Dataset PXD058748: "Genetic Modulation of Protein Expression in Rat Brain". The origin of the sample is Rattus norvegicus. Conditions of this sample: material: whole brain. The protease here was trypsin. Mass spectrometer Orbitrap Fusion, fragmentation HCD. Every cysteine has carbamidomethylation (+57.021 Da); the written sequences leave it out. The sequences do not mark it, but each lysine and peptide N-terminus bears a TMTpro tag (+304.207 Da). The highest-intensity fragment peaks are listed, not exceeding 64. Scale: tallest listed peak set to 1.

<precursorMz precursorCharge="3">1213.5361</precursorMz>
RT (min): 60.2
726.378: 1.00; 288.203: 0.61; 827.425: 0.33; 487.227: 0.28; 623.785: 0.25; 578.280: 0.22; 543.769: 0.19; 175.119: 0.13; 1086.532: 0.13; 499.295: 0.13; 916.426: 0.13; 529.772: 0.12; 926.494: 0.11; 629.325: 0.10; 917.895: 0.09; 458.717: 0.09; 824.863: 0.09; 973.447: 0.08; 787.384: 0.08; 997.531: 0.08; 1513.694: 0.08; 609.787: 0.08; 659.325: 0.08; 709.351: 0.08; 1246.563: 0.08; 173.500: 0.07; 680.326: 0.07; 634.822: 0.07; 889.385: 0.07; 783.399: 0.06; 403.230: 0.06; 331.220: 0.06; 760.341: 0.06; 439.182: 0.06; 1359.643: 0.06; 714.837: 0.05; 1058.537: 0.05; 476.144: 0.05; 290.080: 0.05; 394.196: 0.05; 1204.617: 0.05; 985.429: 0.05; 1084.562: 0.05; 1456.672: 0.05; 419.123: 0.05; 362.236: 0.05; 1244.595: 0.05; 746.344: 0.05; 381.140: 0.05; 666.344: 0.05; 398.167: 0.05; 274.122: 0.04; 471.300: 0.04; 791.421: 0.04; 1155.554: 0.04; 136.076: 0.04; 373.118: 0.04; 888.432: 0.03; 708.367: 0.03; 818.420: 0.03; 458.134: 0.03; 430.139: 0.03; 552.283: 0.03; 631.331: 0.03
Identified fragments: 175.12 is y1 +R; 288.20 is y2 +L; 403.23 is y3 +D; 629.33 is y5 +PE; 726.38 is y6 +P; 827.43 is y7 +T; 926.49 is y8 +V; 997.53 is y9 +A; 1084.56 is y10 +S; 1244.60 is y11 +C; 1456.67 is y13 +PD; 1513.69 is y14 +G; 362.24 is b1 +G; 499.30 is b2 +H; 659.33 is b3 +C; 787.38 is b4 +Q; 394.20 is b4++; 916.43 is b5 +E; 458.72 is b5++; 973.45 is b6 +G; 487.23 is b6++; 1086.53 is b7 +L; 543.77 is b7++; 1246.56 is b8 +C; 623.79 is b8++; 1359.64 is b9 +I; 680.33 is b9++; 760.34 is b10++ +C; 824.86 is b11++ +E; 889.39 is b12++ +E; 917.90 is b13++ +G; 708.37 is y6-H2O; 709.35 is y6-NH3; 471.30 is a2; 631.33 is a3; 888.43 is a5; 1058.54 is a7; 274.12 is int(LC); 290.08 is int(CE); 373.12 is int(PDC); 398.17 is int(QGPD); 419.12 is int(CEE); 430.14 is int(GPDC); 439.18 is int(PPED); 476.14 is int(CEEG); 136.08 is imm Y
Interpretation: GHCQEGLCICEEGYQGPDCSAVTPPEDLR (0.99)
Elemental formula: C143[13C]7H233N41[15N]2O54S4 | Calculated mass: 3637.5866 Da | Intensity explained: 82% | Source protein: Tenascin-R (Tnr, Q05546)